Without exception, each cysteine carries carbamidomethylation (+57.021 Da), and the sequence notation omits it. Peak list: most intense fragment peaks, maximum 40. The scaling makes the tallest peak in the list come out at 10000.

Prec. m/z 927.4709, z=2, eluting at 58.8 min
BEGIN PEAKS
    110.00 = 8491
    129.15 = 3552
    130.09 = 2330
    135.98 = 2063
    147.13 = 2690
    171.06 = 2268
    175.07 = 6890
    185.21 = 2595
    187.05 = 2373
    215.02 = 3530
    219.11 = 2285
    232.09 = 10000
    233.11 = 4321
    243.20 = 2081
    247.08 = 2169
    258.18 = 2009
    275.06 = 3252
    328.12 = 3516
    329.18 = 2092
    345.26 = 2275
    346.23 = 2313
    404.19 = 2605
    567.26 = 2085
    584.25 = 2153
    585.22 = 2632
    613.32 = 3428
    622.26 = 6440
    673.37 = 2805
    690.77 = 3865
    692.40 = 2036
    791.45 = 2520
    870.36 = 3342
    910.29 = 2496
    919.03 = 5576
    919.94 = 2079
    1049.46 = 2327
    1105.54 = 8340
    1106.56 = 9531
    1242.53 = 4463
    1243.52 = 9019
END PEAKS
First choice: MTIEHHGQEVSFIGLR - 99%
Mods: none
Theoretical neutral mass: 1852.9254 Da
Precursor mass error: +1.0 ppm
Intensity explained: 38%
Cleavages seen: 8 of 15
Source protein: Uncharacterized protein (SPN3US_0030, G5DEC3)
Neutral mass: 1852.927 Da
Order not fixed by the main ion series: M1-I3, G7-E9, S11-I13, G14-L15
Peak labels: imm H 110.00; y1 175.07; b2-H2O 215.02; b3-H2O 328.12; y3 345.26; b3 346.23; a5 584.25; y11++ 622.26; y12++ 690.77; y6 692.40; y7 791.45; y10 1105.54; y11 1242.53

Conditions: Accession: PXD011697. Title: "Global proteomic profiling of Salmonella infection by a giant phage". The sample derives from Salmonella phage SPN3US. The sample: material: cells; medium: M9CA medium with glucose. The sample was digested using trypsin. Which instrument? Orbitrap Fusion Lumos. Low-resolution MS/MS; allow 0.5 m/z on fragment masses.